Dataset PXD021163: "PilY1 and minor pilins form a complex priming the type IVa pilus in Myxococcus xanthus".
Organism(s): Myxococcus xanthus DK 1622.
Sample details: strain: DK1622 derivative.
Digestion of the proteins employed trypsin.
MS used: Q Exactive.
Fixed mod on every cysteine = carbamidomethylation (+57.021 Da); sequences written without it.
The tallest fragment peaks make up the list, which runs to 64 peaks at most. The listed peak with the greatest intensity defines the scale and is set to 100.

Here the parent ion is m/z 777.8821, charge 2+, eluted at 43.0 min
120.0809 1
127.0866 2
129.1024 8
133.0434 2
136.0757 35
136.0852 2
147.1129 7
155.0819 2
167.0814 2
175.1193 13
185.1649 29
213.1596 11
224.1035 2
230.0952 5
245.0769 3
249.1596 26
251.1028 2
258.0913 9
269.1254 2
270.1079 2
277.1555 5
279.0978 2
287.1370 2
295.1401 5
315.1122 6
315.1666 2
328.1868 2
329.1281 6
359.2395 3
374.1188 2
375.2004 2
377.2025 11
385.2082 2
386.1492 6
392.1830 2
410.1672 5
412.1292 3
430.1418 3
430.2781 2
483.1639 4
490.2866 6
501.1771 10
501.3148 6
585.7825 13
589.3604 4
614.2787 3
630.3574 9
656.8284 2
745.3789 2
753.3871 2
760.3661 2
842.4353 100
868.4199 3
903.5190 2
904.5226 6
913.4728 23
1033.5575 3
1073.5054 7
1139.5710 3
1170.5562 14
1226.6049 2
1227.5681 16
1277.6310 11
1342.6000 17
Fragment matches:
| m/z | ion |
|---|---|
| 175.12 | y1 |
| 359.24 | y3 |
| 430.28 | y4 |
| 501.31 | y5 |
| 630.36 | y6 |
| 745.38 | y7 |
| 842.44 | y8 |
| 913.47 | y9 |
| 1073.51 | y10 |
| 1170.56 | y11 |
| 585.78 | y11(2+) |
| 1227.57 | y12 |
| 1342.60 | y13 |
| 213.16 | b2 |
| 328.19 | b3 |
| 385.21 | b4 |
| 185.16 | a2 |
| 127.09 | internal GP-CO |
| 155.08 | internal GP |
| 230.10 | internal PC-CO |
| 245.08 | internal DE |
| 258.09 | internal PC |
| 270.11 | internal DGP |
| 315.11 | internal GPC |
| 329.13 | internal PCA |
| 386.15 | internal GPCA |
| 430.14 | internal DGPC |
| 133.04 | C(cam) immonium |
Sequence: LVDGPCAPDEAAAIR (prob. 0.99)
Modified residues: only the fixed ones | Calculated mass: 1553.7508 Da | Precursor mass error: -0.7 ppm | Matched intensity: 62% | Cleavages seen: 12 of 14 | Protein match: Conserved domain protein (MXAN_1287, Q1DCS9) | Location: 291-305 | Measured neutral mass: 1553.750 Da | Order not shown by the fragments: L1-V2, A13-I14